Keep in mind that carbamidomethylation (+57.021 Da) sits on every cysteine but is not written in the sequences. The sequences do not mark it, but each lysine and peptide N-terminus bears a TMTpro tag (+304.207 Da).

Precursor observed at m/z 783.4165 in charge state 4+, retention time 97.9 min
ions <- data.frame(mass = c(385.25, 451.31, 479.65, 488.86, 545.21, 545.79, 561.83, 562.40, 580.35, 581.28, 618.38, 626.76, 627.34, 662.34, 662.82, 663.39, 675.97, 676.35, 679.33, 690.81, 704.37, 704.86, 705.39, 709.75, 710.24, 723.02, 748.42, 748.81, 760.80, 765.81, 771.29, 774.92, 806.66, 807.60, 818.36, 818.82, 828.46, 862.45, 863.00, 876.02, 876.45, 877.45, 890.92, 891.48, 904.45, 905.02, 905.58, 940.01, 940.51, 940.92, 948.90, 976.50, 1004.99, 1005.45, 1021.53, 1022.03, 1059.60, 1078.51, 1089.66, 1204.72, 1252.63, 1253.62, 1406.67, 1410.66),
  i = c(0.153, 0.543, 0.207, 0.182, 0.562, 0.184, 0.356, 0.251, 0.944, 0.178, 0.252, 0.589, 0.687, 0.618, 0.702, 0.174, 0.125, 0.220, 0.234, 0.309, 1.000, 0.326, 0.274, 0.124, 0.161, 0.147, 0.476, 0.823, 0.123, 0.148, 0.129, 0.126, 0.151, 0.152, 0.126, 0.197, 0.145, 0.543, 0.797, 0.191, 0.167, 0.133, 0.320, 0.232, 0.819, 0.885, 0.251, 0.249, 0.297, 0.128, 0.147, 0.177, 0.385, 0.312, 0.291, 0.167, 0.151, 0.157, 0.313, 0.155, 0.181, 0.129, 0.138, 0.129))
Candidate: EVGAESVLYAGDDLGDLPAFGAVEK (confident)
Error: +0.1 ppm | Share of listed intensity explained: 46% | Cleavages seen: 15 of 24 | Measured neutral mass: 3129.637 Da
Fragment annotation: 451.31 (y1); 561.83 (y8^2); 562.40 (a3 or y2-18); 580.35 (y2); 581.28 (y2 iso1); 618.38 (y9^2); 675.97 (y10^2); 679.33 (y3); 704.37 (y11^2); 748.81 (b12^2); 760.80 (y12^2); 807.60 (y5); 818.82 (y13^2); 862.45 (b14^2); 876.02 (y14^2); 890.92 (b15^2); 904.45 (y15^2); 940.01 (y16^2); 948.90 (b16^2); 976.50 (b7); 1004.99 (b17^2); 1021.53 (y17^2); 1078.51 (y18^2); 1089.66 (b8); 1252.63 (b9); 1253.62 (b9 iso1)

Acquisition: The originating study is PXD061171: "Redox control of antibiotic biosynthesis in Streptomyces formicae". Sampled organism(s): Streptomyces formicae. Experimental condition: material: whole-cell biomass; medium: SFM agar; time: 5 days growth. Proteins were cut into peptides with trypsin. The peptide ions were fragmented by CID; the mass spectrometer was Orbitrap Eclipse. MS2 resolution: low (0.5 m/z tolerance).